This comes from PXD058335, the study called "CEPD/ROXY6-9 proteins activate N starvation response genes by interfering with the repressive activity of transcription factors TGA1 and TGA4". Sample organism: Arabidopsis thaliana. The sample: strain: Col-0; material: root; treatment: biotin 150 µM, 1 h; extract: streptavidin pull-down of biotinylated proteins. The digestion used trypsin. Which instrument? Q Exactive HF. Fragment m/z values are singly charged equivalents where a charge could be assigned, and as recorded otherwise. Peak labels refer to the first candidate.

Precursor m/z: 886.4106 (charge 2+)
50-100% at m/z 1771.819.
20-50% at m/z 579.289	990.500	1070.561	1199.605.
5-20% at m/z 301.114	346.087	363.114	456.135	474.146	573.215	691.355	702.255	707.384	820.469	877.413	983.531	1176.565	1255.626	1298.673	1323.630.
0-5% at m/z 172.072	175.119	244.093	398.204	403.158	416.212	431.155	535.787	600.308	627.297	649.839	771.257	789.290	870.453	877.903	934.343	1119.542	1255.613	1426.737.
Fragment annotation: 175.119 is y1 +R; 579.289 is y5; 707.384 is y6 +K; 820.469 is y7 +I; 983.531 is y8 +Y; 1070.561 is y9 +S; 535.787 is y9^2; 1199.605 is y10 +E; 600.308 is y10^2; 1298.673 is y11 +V; 649.839 is y11^2; 1426.737 is y12 +Q; 346.087 is b3 +[Formyl]-SDD; 474.146 is b4 +Q; 573.215 is b5 +V; 702.255 is b6 +E; 789.290 is b7 +S; 456.135 is b4-18; 934.343 is b8-18; 877.413 is p-18^2; 877.903 is p-17^2; 1771.819 is p; 244.093 is DQ internal
Proposed peptide: [Formyl]-SDDQVESYIKPSYGR
Confidence: 75%
Competing matches: S[Formyl]DDQVESYIKPSYGR, probability 15%
From protein: Uncharacterized protein At5g39570 (At5g39570, Q9FKA5) | Protein's organism: Arabidopsis thaliana | Precursor neutral mass: 1770.807 Da